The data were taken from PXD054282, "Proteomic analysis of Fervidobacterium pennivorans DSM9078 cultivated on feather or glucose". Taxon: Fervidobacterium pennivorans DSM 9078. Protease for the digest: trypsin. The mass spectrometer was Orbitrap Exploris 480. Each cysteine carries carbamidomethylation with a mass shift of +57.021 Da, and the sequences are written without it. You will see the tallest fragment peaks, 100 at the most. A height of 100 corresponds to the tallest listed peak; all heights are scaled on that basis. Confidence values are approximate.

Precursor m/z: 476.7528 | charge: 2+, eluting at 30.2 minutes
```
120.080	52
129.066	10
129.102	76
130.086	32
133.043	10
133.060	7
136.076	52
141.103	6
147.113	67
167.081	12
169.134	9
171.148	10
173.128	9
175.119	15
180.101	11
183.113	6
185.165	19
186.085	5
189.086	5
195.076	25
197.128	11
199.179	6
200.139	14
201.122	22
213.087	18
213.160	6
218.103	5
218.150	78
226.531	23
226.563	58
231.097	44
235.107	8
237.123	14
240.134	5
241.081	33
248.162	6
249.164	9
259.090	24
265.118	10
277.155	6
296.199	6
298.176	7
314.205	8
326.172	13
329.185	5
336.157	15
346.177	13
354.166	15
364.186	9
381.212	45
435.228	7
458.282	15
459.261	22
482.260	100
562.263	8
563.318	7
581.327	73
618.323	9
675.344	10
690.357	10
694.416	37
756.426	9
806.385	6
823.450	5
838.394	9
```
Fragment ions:
mz,ion
147.11,y1+ +K
218.15,y2+ +A
381.21,y3+ +Y
482.26,y4+ +T
581.33,y5+ +V
694.42,y6+ +I
823.45,y7+ +E
259.09,b2+ +EE
806.39,b7+
129.10,y1-H2O+
130.09,y1-NH3+
200.14,y2-H2O+
201.12,y2-NH3+
364.19,y3-NH3+
563.32,y5-H2O+
241.08,b2-H2O+
354.17,b3-H2O+
231.10,a2+
185.17,internal IV-CO
213.16,internal IV
235.11,internal YA
237.12,internal TY-CO
265.12,internal TY
296.20,internal IVT-H2O
314.21,internal IVT
336.16,internal TYA
136.08,immonium Y
Plausible peptides:
  EEIVTYAK, 99%
Theoretical neutral mass: 951.4913 Da
Explained intensity: 64%
Cleavages seen: 7 of 7
Protein: Pyridoxal 5'-phosphate synthase subunit PdxS (pdxS, H9UEX8)
Location: 179-186
Termini: one end was not made by the enzyme
Residues the ladder does not order: none